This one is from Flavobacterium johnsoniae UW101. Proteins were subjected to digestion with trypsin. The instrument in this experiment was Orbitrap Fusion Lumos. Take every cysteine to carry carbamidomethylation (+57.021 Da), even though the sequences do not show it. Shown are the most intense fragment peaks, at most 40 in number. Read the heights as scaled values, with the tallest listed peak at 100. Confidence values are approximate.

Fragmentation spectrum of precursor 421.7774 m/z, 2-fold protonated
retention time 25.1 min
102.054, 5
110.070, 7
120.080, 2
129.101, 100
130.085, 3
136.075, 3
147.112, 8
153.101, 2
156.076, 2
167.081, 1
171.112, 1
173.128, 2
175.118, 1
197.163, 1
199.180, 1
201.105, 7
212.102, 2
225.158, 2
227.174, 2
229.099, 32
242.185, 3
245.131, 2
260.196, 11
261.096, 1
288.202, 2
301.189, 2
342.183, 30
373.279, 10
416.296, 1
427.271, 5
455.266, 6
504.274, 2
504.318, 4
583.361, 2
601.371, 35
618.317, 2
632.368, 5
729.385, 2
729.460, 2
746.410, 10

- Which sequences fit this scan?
  LKPMILK
Conf.: very strong

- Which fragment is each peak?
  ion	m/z
y1	147.112
y2	260.196
y3	373.279
y4	504.318
y5	601.371
y5++	301.189
y6	729.460
b2	242.185
b5	583.361
y1-H2O	129.101
y1-NH3	130.085
b2-NH3	225.158
int(PMI)	342.183
int(PMIL)	455.266

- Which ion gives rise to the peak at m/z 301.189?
  The ion y5++ gives the peak at m/z 301.189; it corresponds to the last 5 residues (PMILK), charge 2+.

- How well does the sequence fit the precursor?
  The calculated m/z equals 421.7802; accordingly, the error equals -6.7 ppm.

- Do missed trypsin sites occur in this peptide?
  Count: 0.

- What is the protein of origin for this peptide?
  RNA polymerase, sigma 54 subunit, RpoN (Fjoh_0584, A5FME7), residues 372 to 378.